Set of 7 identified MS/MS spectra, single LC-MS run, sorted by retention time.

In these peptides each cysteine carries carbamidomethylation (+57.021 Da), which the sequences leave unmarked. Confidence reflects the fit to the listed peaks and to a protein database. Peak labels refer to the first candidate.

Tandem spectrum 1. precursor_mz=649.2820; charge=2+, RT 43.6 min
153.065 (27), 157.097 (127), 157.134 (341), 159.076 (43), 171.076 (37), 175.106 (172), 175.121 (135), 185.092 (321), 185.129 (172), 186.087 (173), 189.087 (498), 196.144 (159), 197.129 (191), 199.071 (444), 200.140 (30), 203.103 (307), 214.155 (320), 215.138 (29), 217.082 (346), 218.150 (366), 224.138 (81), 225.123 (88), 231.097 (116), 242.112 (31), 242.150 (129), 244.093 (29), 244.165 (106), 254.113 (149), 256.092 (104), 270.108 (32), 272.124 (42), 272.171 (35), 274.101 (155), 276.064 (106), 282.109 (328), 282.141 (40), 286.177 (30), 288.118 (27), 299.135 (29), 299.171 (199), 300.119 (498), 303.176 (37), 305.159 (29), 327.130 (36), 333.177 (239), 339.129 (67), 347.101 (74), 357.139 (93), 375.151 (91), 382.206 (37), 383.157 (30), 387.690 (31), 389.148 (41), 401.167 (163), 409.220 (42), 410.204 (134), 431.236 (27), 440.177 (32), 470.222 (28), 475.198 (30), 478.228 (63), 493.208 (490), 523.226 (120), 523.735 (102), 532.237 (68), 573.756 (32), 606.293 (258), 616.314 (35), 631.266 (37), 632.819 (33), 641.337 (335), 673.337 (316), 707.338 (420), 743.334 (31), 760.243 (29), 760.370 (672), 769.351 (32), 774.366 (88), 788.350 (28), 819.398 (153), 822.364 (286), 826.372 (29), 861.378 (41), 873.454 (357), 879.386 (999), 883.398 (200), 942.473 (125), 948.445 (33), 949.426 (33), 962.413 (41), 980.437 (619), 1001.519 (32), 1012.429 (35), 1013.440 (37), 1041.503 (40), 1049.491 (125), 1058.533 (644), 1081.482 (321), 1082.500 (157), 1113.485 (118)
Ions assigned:
  218.150 y2
  333.177 y3
  493.208 y4
  606.293 y5
  707.338 y6
  822.364 y7
  879.386 y8
  980.437 y9
  1081.482 y10
  217.082 b2
  200.140 y2-H2O
  475.198 y4-H2O
  861.378 y8-H2O
  532.237 y10-H2O++
  199.071 b2-H2O
  300.119 b3-H2O
  401.167 b4-H2O
  189.087 a2
  256.092 int TGD-H2O
  274.101 int TGD
  347.101 int CDA
  375.151 int TTGD
  389.148 int LCD
Candidate: DTTTGDTLCDAK (high)
Molecular formula: C50H84N14O24S
Calculated monoisotopic mass: 1296.5504 Da
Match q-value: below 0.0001
Order not shown by the fragments: D1-T2, A11-K12
Probable co-eluting peptide: AITEGGYQSM(ox)PK, charge 2, m/z 649.31; its peaks: b2 185.129, y2 244.165, b3 286.177, y6 769.351, y7 826.372, y8 883.398, y10 1113.485

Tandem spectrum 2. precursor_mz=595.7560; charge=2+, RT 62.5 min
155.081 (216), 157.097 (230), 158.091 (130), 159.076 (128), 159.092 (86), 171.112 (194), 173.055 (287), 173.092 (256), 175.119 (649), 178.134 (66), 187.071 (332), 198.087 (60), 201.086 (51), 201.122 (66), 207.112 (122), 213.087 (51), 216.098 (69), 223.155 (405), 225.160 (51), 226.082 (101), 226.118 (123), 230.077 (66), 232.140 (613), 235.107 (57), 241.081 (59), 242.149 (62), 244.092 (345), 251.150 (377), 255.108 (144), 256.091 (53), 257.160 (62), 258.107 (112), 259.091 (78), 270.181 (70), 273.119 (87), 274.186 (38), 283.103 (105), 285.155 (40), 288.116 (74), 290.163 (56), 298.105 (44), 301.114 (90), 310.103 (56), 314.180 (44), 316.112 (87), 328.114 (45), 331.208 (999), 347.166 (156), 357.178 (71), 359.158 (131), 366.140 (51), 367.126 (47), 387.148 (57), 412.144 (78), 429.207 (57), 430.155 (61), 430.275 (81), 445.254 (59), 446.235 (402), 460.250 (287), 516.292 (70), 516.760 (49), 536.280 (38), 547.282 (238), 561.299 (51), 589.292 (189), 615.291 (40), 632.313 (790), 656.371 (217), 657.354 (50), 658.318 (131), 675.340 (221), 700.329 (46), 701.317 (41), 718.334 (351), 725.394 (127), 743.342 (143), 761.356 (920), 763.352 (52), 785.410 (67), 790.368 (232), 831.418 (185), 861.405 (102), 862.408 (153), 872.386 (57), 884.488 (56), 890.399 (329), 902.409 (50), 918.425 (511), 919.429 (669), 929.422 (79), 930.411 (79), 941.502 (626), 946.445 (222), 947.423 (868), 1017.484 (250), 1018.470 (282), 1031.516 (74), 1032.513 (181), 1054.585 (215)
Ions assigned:
  175.119 y1
  274.186 y2
  331.208 y3
  446.235 y4
  632.313 y5
  761.356 y6
  890.399 y7
  947.423 y8
  173.055 b2
  244.092 b3
  301.114 b4
  430.155 b5
  158.091 y1-NH3
  257.160 y2-NH3
  314.180 y3-NH3
  429.207 y4-NH3
  615.291 y5-NH3
  743.342 y6-H2O
  872.386 y7-H2O
  226.082 b3-H2O
  283.103 b4-H2O
  412.144 b5-H2O
  216.098 a3
  273.119 a4
  258.107 int AGE
  298.105 int GEE-H2O
  316.112 int GEE
  387.148 int AGEE
  159.092 immonium W
Candidate: GDAGEEWDGVR (high)
Molecular formula: C49H71N15O20
Calculated monoisotopic mass: 1189.5000 Da
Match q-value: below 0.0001
Order not shown by the fragments: G1-D2
Probable co-eluting peptide: GVLGADQSIDGR, charge 2, m/z 594.30; its peaks: b2 157.097, y2 232.140, b3 270.181, y3 347.166, y4 460.250, y5 547.282, y6 675.340, y7 790.368, y8 861.405, y9 918.425, y10 1031.516

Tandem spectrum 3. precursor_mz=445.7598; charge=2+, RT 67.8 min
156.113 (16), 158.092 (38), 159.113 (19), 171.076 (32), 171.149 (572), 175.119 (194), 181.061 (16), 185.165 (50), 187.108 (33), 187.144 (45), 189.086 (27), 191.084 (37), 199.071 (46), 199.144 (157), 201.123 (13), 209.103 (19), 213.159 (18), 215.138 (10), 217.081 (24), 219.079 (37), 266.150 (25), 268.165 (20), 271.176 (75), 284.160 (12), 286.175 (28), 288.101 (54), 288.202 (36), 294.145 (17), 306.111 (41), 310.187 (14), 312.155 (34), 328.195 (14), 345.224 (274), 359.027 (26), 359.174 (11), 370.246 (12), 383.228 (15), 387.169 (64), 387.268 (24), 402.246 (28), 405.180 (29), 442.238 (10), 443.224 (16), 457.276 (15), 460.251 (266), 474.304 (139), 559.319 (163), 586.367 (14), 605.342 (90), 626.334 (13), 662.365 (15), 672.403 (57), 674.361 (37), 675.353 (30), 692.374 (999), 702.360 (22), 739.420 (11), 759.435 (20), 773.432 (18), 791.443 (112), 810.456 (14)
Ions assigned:
  175.119 y1
  288.202 y2
  387.268 y3
  474.304 y4
  605.342 y5
  692.374 y6
  791.443 y7
  199.144 b2
  286.175 b3
  158.092 y1-NH3
  271.176 y2-NH3
  370.246 y3-NH3
  457.276 y4-NH3
  674.361 y6-H2O
  675.353 y6-NH3
  773.432 y7-H2O
  268.165 b3-H2O
  171.149 a2
  159.113 int VS-CO
  185.165 int VI-CO
  187.108 int VS
  191.084 int SM-CO
  213.159 int VI
  219.079 int SM
  288.101 int SMS-H2O
  306.111 int SMS
  405.180 int VSMS
Candidate: VVSMSVIR (high)
Molecular formula: C38H71N11O11S
Calculated monoisotopic mass: 889.5055 Da
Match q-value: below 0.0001
Order not shown by the fragments: none
Probable co-eluting peptide: ESLVDGIR, charge 2, m/z 444.74; its peaks: b2 217.081, y3 345.224, y4 460.251, y5 559.319, y6 672.403, y7 759.435

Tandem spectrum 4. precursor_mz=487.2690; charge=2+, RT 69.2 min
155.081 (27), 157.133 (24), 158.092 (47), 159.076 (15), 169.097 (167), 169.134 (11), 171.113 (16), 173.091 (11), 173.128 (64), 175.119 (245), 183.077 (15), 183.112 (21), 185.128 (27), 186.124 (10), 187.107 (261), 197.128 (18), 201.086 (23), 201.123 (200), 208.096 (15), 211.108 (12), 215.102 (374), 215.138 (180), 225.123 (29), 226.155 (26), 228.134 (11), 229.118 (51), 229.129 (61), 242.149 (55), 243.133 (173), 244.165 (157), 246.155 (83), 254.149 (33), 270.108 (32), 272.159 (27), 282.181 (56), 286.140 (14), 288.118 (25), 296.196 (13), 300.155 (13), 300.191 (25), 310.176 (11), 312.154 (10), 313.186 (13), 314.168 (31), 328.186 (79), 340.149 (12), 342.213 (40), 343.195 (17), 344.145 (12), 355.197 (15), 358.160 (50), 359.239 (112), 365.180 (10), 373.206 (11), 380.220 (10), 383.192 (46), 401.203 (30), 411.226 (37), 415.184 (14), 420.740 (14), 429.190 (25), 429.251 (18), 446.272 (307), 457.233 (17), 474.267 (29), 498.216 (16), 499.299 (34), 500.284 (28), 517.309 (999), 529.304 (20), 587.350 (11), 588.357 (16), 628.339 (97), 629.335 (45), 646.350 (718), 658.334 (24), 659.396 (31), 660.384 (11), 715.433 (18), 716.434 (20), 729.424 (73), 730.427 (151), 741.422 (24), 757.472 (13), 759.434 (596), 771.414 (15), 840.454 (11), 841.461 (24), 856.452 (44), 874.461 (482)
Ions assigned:
  175.119 y1
  246.155 y2
  359.239 y3
  446.272 y4
  517.309 y5
  646.350 y6
  759.434 y7
  380.220 y7++
  874.461 y8
  215.102 b2
  328.186 b3
  457.233 b4
  158.092 y1-NH3
  229.129 y2-NH3
  342.213 y3-NH3
  499.299 y5-H2O
  500.284 y5-NH3
  628.339 y6-H2O
  741.422 y7-H2O
  856.452 y8-H2O
  310.176 b3-H2O
  187.107 a2
  300.191 a3
  157.133 int IA-CO
  159.076 int AS
  173.091 int EA-CO
  173.128 int SI-CO
  183.077 int EA-H2O
  183.112 int SI-H2O
  185.128 int IA
  201.086 int EA
  201.123 int SI
  215.138 int LE-CO
  225.123 int LE-H2O
  229.118 int DL
  243.133 int LE
  254.149 int ASI-H2O
  270.108 int EAS-H2O
  272.159 int ASI
  288.118 int EAS
  314.168 int LEA
  340.149 int DLE-H2O
  343.195 int ASIA
  358.160 int DLE
  401.203 int LEAS
Candidate: VDLEASIAR (high)
Molecular formula: C41H72N12O15
Calculated monoisotopic mass: 972.5240 Da
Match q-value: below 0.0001
Order not shown by the fragments: none

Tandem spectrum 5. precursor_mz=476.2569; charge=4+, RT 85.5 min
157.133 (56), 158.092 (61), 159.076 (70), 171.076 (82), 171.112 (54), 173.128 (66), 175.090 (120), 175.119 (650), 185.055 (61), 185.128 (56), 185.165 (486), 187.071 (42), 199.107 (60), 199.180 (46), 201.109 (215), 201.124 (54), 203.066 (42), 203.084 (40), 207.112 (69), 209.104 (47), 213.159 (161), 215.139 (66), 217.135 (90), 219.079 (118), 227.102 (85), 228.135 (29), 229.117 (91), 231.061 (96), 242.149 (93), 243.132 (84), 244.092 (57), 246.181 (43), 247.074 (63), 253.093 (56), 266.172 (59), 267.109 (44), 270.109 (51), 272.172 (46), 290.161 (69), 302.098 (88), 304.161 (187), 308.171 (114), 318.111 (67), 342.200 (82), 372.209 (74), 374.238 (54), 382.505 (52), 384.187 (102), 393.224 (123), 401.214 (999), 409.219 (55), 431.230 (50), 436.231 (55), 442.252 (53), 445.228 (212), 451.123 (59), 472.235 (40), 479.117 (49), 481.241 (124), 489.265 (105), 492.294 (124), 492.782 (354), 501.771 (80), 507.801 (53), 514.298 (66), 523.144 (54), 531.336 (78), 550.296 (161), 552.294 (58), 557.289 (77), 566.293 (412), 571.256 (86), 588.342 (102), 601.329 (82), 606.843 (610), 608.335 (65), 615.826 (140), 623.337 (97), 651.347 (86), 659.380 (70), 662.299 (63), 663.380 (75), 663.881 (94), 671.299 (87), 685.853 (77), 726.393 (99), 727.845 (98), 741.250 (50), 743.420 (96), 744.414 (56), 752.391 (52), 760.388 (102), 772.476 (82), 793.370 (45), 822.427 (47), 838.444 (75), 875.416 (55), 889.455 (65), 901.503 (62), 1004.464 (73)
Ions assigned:
  175.119 y1
  304.161 y2
  401.214 y3
  201.109 y3++
  514.298 y4
  601.329 y5
  171.112 b2
  308.171 b3
  409.219 b4
  752.391 b7
  889.455 b8
  445.228 b8++
  501.771 b9++
  566.293 b10++
  615.826 b11++
  651.347 b12++
  158.092 y1-NH3
  384.187 y3-NH3
  290.161 b3-H2O
  557.289 b10-H2O++
  685.853 b13-H2O++
  342.200 int IEV
  481.241 int LTEH
Candidate: GLHTLTEHIEVASLPER (high)
Molecular formula: C83H136N24O27
Calculated monoisotopic mass: 1901.0007 Da
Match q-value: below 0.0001
Order not shown by the fragments: G1-L2, L5-E7
Probable co-eluting peptide: MADMLEAHEDHMVFAR, charge 4, m/z 476.46; its peaks: b2 203.084, b3 318.111, y3 393.224, y4 492.294, y6 760.388, y7 875.416, y8 1004.464

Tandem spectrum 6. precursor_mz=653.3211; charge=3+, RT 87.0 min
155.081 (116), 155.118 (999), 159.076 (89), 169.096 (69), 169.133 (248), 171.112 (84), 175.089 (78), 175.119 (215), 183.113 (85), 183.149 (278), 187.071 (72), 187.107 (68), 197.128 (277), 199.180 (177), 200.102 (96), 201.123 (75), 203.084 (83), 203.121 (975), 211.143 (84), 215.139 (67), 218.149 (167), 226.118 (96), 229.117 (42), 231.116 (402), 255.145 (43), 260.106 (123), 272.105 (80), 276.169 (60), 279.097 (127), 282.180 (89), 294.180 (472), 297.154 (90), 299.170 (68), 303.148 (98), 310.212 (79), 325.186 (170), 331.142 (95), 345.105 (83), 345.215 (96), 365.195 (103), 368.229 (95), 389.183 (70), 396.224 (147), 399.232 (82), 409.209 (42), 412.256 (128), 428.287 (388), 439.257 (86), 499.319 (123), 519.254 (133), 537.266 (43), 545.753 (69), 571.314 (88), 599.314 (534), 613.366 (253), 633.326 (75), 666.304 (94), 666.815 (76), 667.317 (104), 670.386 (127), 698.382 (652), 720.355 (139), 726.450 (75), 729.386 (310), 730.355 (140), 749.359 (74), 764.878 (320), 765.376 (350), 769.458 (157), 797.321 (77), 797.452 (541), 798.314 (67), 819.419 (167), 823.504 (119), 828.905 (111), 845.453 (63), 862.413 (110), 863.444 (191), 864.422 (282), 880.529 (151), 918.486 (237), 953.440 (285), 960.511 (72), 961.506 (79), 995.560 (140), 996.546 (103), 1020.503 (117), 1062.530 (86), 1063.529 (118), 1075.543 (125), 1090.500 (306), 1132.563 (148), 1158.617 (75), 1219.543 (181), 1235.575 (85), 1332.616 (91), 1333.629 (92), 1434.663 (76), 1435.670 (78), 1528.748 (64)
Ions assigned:
  294.180 y2
  409.209 y3
  537.266 y4
  666.304 y5
  765.376 y6
  953.440 y8
  1090.500 y9
  545.753 y9++
  1219.543 y10
  1332.616 y11
  666.815 y11++
  1528.748 y13
  764.878 y13++
  828.905 y15++
  864.422 y16++
  231.116 b2
  1062.530 b11
  276.169 y2-H2O
  519.254 y4-H2O
  203.121 a2
  200.102 int AGA
  226.118 int GAP
  260.106 int MAG
  297.154 int AGAP
  310.212 int PVI
  325.186 int GAPV
  331.142 int MAGA
  439.257 int PVIE
  667.317 y11++ iso1
  1333.629 y11 iso1
Candidate: VMAGAPVIEHGMVEQDFK (high)
Molecular formula: C86H136N22O26S2
Calculated monoisotopic mass: 1956.9438 Da
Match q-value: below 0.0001
Order not shown by the fragments: V1-M2, G4-A5, P6-V7, F17-K18
Probable co-eluting peptide: RIEAEVVYDGPINAPIAK, charge 3, m/z 652.36; its peaks: y2 218.149, b3 399.232, y4 428.287, b5 599.314, y6 613.366, b6 698.382, y7 726.450, b7 797.452, y8 823.504, y9 880.529, b8 960.511, b9 1075.543, b10 1132.563, y11 1158.617

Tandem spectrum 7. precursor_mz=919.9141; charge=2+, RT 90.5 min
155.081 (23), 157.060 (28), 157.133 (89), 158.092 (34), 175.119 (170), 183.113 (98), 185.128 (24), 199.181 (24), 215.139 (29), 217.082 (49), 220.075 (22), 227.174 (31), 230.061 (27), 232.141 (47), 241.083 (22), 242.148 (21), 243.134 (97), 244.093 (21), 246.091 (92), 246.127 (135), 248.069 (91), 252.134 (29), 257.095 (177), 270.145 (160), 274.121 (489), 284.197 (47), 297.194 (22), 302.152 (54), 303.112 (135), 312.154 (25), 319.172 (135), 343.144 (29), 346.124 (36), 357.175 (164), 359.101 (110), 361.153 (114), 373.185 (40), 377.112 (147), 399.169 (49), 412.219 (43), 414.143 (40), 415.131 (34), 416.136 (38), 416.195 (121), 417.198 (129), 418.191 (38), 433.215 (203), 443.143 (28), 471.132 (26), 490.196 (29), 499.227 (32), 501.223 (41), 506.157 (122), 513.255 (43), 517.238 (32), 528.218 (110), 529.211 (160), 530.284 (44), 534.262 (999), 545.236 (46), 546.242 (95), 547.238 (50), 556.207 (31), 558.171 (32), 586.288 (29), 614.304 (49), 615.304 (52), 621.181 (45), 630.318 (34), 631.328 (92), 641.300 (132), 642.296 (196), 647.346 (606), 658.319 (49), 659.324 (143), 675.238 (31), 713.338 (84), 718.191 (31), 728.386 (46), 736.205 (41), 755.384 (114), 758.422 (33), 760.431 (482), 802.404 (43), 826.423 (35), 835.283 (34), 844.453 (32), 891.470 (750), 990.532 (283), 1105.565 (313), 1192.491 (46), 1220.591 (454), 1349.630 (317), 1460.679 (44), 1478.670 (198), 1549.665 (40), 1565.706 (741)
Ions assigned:
  175.119 y1
  232.141 y2
  319.172 y3
  433.215 y4
  534.262 y5
  647.346 y6
  760.431 y7
  891.470 y8
  990.532 y9
  1105.565 y10
  1220.591 y11
  1349.630 y12
  1478.670 y13
  1565.706 y14
  274.121 b2
  361.153 b3
  490.196 b4
  1192.491 b10
  158.092 y1-NH3
  517.238 y5-NH3
  630.318 y6-NH3
  1460.679 y13-H2O
  343.144 b3-H2O
  246.127 a2
  199.181 int LI-CO
  215.139 int IT
  217.082 int SE
  220.075 int CS-CO
  227.174 int LI
  230.061 int CS-H2O
  248.069 int CS
  346.124 int SEE
  359.101 int CSE-H2O
  377.112 int CSE
  506.157 int CSEE
Candidate: ICSEEDDVMLITNSGR (high)
Molecular formula: C73H123N21O30S2
Calculated monoisotopic mass: 1837.8186 Da
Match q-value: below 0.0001
Order not shown by the fragments: I1-C2

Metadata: Organisms in this study: Alteromonas macleodii and Ruegeria pomeroyi DSS-3. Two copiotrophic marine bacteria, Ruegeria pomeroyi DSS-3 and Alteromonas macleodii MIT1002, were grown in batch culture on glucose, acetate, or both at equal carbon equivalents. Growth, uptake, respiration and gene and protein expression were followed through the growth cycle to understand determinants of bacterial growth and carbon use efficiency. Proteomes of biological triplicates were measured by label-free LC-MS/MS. Conditions of this sample: strain: DSS-3; material: cells; medium: acetate. Cleaved with trypsin. Acquisition instrument: Orbitrap Fusion.